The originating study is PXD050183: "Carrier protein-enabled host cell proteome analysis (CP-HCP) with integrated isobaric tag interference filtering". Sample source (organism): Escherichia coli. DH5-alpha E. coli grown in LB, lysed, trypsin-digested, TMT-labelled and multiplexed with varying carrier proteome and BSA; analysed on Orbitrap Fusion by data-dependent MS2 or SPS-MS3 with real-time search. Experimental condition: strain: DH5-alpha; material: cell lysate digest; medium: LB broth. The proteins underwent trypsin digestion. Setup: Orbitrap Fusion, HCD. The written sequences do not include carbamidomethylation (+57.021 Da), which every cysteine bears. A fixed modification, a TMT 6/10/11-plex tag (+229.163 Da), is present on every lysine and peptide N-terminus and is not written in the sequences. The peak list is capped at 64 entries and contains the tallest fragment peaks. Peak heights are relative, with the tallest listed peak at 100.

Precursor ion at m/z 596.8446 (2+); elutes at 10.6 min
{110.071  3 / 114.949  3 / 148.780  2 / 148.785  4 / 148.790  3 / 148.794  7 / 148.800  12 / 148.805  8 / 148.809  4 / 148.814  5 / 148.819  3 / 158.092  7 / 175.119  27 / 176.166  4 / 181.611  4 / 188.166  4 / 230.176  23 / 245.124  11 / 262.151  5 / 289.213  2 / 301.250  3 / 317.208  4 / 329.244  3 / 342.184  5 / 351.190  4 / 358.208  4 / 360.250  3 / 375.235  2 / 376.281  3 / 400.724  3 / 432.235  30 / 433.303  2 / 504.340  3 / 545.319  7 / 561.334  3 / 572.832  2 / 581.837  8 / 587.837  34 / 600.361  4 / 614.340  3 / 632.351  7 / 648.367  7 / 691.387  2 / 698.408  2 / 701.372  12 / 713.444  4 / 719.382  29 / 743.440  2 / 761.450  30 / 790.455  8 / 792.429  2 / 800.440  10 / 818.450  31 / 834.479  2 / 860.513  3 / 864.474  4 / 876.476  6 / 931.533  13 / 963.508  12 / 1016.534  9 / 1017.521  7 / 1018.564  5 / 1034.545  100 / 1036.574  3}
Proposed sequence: SDISSVISR
Certainty: 0.99
Modifications: only the fixed ones | Precursor error: +7.1 ppm | Matched intensity: 52% | Bond coverage: 8 of 8 | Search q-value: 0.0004 | Protein match: D-ribose pyranase (rbsD, Q8XAW8) | Protein positions: 9-17 | Residues whose order the peaks leave open: none
Peak annotations: 158.092: y1-NH3, 175.119: y1, 245.124: y2-NH3, 262.151: y2, 317.208: b1, 358.208: y3-NH3, 375.235: y3, 432.235: b2, 545.319: b3, 561.334: y5, 587.837: parent-H2O++, 614.340: b4-H2O, 632.351: b4, 648.367: y6, 691.387: a5, 701.372: b5-H2O, 719.382: b5, 743.440: y7-H2O, 761.450: y7, 790.455: a6, 800.440: b6-H2O, 818.450: b6, 876.476: y8, 931.533: b7, 1018.564: b8